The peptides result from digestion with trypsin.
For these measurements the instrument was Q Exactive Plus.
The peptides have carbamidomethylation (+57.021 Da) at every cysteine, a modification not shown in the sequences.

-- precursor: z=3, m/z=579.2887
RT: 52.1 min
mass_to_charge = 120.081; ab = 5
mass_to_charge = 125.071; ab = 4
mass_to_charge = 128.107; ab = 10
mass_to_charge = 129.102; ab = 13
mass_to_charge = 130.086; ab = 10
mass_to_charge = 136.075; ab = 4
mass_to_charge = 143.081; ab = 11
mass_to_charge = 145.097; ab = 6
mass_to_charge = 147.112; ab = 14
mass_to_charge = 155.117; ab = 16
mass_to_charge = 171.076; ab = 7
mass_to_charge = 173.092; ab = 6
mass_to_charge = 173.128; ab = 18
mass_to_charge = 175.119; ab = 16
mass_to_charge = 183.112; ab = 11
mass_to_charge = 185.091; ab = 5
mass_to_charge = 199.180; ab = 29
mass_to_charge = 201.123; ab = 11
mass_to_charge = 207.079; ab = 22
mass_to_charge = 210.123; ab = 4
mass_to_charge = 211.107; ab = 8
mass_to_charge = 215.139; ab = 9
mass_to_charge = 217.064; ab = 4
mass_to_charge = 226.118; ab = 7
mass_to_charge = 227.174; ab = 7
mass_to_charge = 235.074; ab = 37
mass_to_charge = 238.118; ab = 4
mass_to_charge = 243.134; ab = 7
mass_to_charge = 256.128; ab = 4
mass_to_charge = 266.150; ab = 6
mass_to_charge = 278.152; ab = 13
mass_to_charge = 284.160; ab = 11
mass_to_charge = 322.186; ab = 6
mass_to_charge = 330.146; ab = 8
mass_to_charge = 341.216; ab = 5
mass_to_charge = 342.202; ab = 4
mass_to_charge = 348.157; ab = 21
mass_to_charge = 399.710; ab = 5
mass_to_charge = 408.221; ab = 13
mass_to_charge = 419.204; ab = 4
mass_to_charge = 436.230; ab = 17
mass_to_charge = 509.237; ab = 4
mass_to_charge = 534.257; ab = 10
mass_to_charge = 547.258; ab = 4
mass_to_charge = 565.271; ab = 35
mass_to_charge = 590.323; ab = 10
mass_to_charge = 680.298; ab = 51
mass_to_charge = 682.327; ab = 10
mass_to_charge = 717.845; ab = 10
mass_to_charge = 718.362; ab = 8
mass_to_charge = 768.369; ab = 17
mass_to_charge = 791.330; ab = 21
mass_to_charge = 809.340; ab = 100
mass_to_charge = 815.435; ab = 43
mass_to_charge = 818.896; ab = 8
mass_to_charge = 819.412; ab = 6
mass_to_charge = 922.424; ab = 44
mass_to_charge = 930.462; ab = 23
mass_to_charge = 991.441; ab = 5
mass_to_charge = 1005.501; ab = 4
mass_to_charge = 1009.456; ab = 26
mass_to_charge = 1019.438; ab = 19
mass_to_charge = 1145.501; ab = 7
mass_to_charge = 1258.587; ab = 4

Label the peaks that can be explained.
y(1): 147.112
y(2): 278.152
y(8): 1005.501
y(11)^2+: 682.327
y(12)^2+: 717.845
y(13)^2+: 768.369
y(14)^2+: 818.896
b(2): 201.123
y(1)-H2O: 129.102
y(1)-NH3: 130.086
b(2)-H2O: 183.112
b(3)-H2O: 284.160
a(2): 173.128

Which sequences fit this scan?
VTTATEQAEREEIMK
Confidence: 0.99
Likely interfering peptide: M(+15.99)SIEDENFR (2+), giving y(1) 175.119, b(2) 235.074, y(2) 322.186, b(3) 348.157, y(3) 436.230, y(4) 565.271, y(5) 680.298, y(6) 809.340, y(7) 922.424, y(8) 1009.456